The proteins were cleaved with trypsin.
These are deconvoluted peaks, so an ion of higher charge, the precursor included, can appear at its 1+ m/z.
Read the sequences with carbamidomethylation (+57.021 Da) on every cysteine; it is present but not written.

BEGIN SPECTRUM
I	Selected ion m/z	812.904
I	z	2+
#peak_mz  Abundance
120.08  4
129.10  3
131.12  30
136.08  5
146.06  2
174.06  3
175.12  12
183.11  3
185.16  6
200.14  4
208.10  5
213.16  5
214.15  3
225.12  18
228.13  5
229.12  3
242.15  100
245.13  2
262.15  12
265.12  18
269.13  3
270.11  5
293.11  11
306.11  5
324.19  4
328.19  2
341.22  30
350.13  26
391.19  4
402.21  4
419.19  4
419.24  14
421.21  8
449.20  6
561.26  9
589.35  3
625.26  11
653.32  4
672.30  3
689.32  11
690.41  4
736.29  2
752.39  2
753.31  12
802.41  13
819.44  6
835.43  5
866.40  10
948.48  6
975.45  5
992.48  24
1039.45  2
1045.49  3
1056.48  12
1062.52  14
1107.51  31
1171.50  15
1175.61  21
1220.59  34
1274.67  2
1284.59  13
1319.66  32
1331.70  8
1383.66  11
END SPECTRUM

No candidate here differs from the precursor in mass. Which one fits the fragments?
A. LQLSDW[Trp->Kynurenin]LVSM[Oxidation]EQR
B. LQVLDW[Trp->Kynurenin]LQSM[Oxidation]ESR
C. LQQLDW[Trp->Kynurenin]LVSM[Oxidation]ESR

B fits best.

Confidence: fairly high
Assignments: 242.15 -> b2 | 1220.59 -> y10-CH4SO | 1319.66 -> y11-CH4SO | 1107.51 -> y9-CH4SO | 341.22 -> b3 | 992.48 -> y8-CH4SO | 225.12 -> b2-NH3 | 1171.50 -> y9 | 1284.59 -> y10 | 802.41 -> y7-CH4SO | 262.15 -> y2 | 175.12 -> y1 | 753.31 -> y6 | 1056.48 -> y8 | 625.26 -> y5 | 1383.66 -> y11 | 689.32 -> y6-CH4SO | 866.40 -> y7 | 561.26 -> y5-CH4SO | 419.19 -> internal LDW[Trp->Kynurenin] | 324.19 -> b3-NH3 | 391.19 -> y3 | 214.15 -> a2 | 736.29 -> y6-NH3 | 1039.45 -> y8-NH3 | 328.19 -> internal VLD | 245.13 -> y2-NH3